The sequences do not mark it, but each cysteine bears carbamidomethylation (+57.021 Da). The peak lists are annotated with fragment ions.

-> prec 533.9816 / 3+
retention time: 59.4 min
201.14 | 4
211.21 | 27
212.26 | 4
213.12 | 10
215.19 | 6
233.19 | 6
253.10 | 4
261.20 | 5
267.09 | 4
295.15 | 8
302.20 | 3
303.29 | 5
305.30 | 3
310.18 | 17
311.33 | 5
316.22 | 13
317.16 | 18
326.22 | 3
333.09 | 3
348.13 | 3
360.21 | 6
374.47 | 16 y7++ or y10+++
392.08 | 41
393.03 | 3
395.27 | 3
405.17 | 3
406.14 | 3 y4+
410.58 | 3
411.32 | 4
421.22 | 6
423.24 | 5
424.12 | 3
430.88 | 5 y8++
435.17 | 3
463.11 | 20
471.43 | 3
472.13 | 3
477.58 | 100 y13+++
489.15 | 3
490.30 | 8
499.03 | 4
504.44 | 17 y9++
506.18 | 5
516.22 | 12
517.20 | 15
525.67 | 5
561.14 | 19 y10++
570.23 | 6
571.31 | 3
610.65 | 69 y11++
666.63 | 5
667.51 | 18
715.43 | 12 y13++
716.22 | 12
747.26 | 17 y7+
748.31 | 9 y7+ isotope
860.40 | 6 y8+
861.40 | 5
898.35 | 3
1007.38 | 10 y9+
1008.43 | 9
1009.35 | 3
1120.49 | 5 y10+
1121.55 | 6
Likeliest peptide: AVPLVIFIHGFTSAK
Confidence in the match: confident
Monoisotopic mass: 1598.9184 Da; Precursor mass error: +2.8 ppm; Intensity explained: 43%; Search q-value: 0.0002; From protein: Putative esterase YitV (yitV, P70948); Taxon: Bacillus subtilis; Precursor neutral mass: 1598.923 Da

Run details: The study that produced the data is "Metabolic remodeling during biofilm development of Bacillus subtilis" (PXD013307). organism=Bacillus subtilis subsp. subtilis NCIB 3610 = ATCC 6051 = DSM 10. Sample conditions: strain: NCIB 3610; material: pellicle biofilm cells; time: 32 h. Protein cleavage by trypsin. Spectra were acquired by HCD fragmentation. Low-resolution MS/MS; allow 0.5 m/z on fragment masses.